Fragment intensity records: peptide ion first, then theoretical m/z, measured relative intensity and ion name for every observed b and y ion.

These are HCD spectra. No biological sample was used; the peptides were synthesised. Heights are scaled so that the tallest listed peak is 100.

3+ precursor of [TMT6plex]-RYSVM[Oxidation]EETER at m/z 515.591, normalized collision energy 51
```
> 175.119:100 y1
> 193.639:26 b1++
> 275.171:9 b2++
> 304.162:18 y2
> 318.687:17 b3++
> 368.221:7 b4++
> 386.271:11 b1
> 405.209:28 y3
> 441.739:3 b5++
> 534.252:19 y4
> 636.367:7 b3
> 663.294:15 y5
> 735.435:4 b4
```

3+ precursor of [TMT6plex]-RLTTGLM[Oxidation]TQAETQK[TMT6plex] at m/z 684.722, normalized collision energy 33
```
> 193.639:3 b1++
> 252.671:5 y2++
> 303.195:8 y3++
> 376.276:68 y1
> 379.740:5 b5++
> 386.271:5 b1
> 436.282:19 b6++
> 467.264:3 y6++
> 504.334:57 y2
> 509.799:46 b7++
> 560.323:27 b8++
> 600.403:3 b3
> 605.382:100 y3
> 624.353:81 b9++
> 659.871:43 b10++
> 724.392:38 b11++
> 734.425:73 y4
> 758.472:5 b5
> 774.916:11 b12++
> 805.462:78 y5
> 838.946:3 b13++
> 871.556:11 b6
> 933.520:16 y6
> 1018.592:5 b7
> 1034.568:14 y7
> 1119.639:3 b8
```

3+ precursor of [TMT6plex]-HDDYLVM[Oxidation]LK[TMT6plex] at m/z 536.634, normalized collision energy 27
```
> 245.184:1 y2++
> 299.145:12 b3++
> 318.701:32 y3++
> 367.229:2 b1
> 368.235:23 y4++
> 376.276:74 y1
> 380.677:57 b4++
> 424.777:2 y5++
> 437.219:59 b5++
> 482.256:3 b2
> 486.753:29 b6++
> 489.360:86 y2
> 560.271:28 b7++
> 597.283:26 b3
> 636.395:96 y3
> 735.464:32 y4
> 760.346:88 b4
> 848.548:2 y5
> 873.430:100 b5
> 972.499:30 b6
> 1119.534:2 b7
```

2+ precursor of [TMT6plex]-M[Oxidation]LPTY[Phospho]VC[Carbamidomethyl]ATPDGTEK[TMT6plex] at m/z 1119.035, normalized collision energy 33
```
> 376.276:100 y1
> 377.206:24 b1
> 490.290:26 b2
> 505.318:4 y2
> 606.366:3 y3
> 663.387:57 y4
> 688.390:3 b4
> 874.394:4 y13++
> 875.467:31 y6
> 930.936:2 y14++
> 931.420:5 b5
> 976.515:8 y7
> 1030.488:3 b6
> 1047.552:22 y8
> 1190.519:3 b7
> 1207.583:9 y9
> 1306.651:3 y10
> 1549.681:2 y11
> 1574.683:3 b11
> 1747.781:9 y13
```

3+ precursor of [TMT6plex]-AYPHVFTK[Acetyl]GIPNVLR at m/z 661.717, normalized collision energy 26
```
> 175.119:9 y1
> 288.203:3 y2
> 299.687:2 y5++
> 301.207:2 b1
> 349.695:100 b4++
> 399.229:69 b5++
> 464.271:14 b2
> 469.793:5 y8++
> 472.763:30 b6++
> 520.317:7 y9++
> 523.287:16 b7++
> 561.323:9 b3
> 593.851:8 y10++
> 598.367:71 y5
> 608.340:20 b8++
> 636.851:33 b9++
> 643.385:6 y11++
> 693.393:32 b10++
> 698.382:31 b4
> 711.451:9 y6
> 768.473:50 y7
> 797.451:14 b5
> 848.475:2 b13++
> 905.017:2 b14++
> 938.578:18 y8
> 944.519:3 b6
> 1039.626:23 y9
> 1045.567:2 b7
> 1186.694:28 y10
> 1285.763:3 y11
```

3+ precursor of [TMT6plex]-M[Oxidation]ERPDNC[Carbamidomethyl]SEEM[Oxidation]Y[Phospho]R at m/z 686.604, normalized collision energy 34
```
> 175.119:13 y1
> 331.678:11 b3++
> 377.206:2 b1
> 418.149:4 y2
> 437.718:100 b5++
> 494.740:6 b6++
> 506.248:3 b2
> 565.184:6 y3
> 574.755:7 b7++
> 618.271:4 b8++
> 682.792:16 b9++
> 694.227:7 y4
> 698.731:2 y10++
> 747.314:14 b10++
> 776.781:5 y11++
> 820.831:7 b11++
> 823.269:5 y5
> 841.303:2 y12++
> 942.346:3 b12++
> 1070.332:2 y7
> 1184.375:11 y8
```

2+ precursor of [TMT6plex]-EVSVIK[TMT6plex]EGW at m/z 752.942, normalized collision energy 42
```
> 205.097:3 y1
> 262.119:1 y2
> 359.213:88 b1
> 458.281:42 b2
> 545.313:100 b3
> 557.865:12 b6++
> 622.387:12 b7++
> 644.382:84 b4
> 650.897:5 b8++
> 748.419:34 y4
> 757.466:43 b5
> 861.503:25 y5
> 1047.604:15 y7
> 1146.672:12 y8
```

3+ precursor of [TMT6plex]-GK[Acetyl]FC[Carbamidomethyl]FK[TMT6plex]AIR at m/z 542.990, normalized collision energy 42
```
> 175.119:100 y1
> 229.152:4 b2++
> 287.192:6 b1
> 288.203:8 y2
> 302.686:2 b3++
> 358.753:2 y4++
> 359.240:7 y3
> 382.702:2 b4++
> 432.287:3 y5++
> 457.297:51 b2
> 512.302:2 y6++
> 585.836:4 y7++
> 604.366:19 b3
> 634.865:26 b6++
> 670.383:15 b7++
> 670.889:12 y8++
> 716.498:1 y4
> 764.396:12 b4
> 863.566:1 y5
> 911.465:2 b5
> 1023.597:3 y6
> 1170.666:2 y7
> 1268.723:1 b6
```

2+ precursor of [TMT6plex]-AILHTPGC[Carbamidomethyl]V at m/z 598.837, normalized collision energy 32
```
> 278.117:27 y2
> 301.207:7 b1
> 332.721:14 b4++
> 335.138:10 y3
> 383.245:19 b5++
> 414.291:18 b2
> 431.771:4 b6++
> 432.191:100 y4
> 460.282:10 b7++
> 527.375:32 b3
> 533.239:15 y5
> 540.297:20 b8++
> 664.434:31 b4
> 765.482:35 b5
```